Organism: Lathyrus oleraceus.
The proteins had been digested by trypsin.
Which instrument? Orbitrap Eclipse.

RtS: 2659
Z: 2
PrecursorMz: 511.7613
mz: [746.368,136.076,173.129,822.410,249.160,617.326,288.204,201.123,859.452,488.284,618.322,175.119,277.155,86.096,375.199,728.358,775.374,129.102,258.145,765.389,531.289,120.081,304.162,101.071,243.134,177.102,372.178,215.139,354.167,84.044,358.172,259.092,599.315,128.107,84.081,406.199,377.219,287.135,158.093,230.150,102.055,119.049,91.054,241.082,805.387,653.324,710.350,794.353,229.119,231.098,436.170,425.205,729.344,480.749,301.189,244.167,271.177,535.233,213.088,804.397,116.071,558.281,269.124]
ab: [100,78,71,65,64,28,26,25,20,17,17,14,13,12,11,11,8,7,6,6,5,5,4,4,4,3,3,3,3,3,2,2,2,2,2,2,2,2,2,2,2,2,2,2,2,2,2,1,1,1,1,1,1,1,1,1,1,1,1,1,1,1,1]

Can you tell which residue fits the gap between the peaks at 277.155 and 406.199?
The peaks are 129.044 apart, matching glutamate (E) with residue mass 129.043.

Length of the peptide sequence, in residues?
Length: 8 residues.

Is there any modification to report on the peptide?
None to report.

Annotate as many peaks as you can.
84.044 = Imm-E-H2O, 86.096 = Imm-L/I, 102.055 = Imm-E, 136.076 = Imm-Y, 158.093 = y(1)-NH3, 175.119 = y(1), 215.139 = int. LE-CO, 231.098 = int. EE-CO, 241.082 = int. EE-H2O, 243.134 = int. LE, 249.160 = a(2), 259.092 = int. EE, 277.155 = b(2), 287.135 = y(2)-NH3, 304.162 = y(2), 354.167 = int. LEE-H2O, 358.172 = y(3)-NH3, 372.178 = int. LEE, 375.199 = y(3), 406.199 = b(3), 488.284 = y(4), 599.315 = y(5)-H2O, 617.326 = y(5), 728.358 = y(6)-H2O, 729.344 = y(6)-NH3, 746.368 = y(6), 859.452 = y(7)

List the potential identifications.
YLEELAER - 99%
Likely interfering peptide: TVGFSGADIR, charge 2, m/z 511.77; its peaks: 201.123 = b(2), 258.145 = b(3), 288.204 = y(2), 531.289 = y(5), 618.322 = y(6), 765.389 = y(7), 822.410 = y(8)